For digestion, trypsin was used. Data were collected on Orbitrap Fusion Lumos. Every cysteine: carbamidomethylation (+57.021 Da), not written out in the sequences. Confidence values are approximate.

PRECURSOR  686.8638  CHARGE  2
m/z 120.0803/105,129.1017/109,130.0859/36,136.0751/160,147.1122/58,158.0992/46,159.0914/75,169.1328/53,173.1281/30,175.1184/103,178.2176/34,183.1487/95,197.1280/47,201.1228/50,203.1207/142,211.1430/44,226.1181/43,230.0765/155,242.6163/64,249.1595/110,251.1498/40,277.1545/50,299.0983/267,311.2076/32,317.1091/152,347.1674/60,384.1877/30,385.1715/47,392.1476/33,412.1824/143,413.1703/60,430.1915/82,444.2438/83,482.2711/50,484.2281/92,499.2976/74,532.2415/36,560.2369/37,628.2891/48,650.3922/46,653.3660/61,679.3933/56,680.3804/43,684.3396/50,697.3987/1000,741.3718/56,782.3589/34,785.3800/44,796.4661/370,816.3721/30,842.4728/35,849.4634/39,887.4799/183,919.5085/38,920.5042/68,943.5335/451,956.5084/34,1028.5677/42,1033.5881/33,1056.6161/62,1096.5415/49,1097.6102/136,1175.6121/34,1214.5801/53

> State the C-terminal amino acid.
Arginine, symbol R.

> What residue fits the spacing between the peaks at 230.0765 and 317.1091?
Difference 87.0326, in line with serine (S) (residue mass 87.0320).

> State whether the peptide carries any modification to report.
No, there is none to report.

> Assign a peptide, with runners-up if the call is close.
DNSLFVPTPVQR
Est. probability: 99%

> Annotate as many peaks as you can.
697.3987 -> y6 | 943.5335 -> y8 | 796.4661 -> y7 | 299.0983 -> b3-H2O | 230.0765 -> b2 | 317.1091 -> b3 | 412.1824 -> b4-H2O | 120.0803 -> immonium F | 175.1184 -> y1 | 430.1915 -> b4 | 499.2976 -> y4 | 1056.6161 -> y9 | 413.1703 -> b4-NH3 | 679.3933 -> y6-H2O | 169.1328 -> int. VP-CO | 482.2711 -> y4-NH3 | 201.1228 -> int. SL | 197.1280 -> int. VP | 560.2369 -> b5-NH3 | 173.1281 -> int. SL-CO

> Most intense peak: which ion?
m/z 697.3987 corresponds to y6, i.e. the last 6 residues (PTPVQR), charge 1+.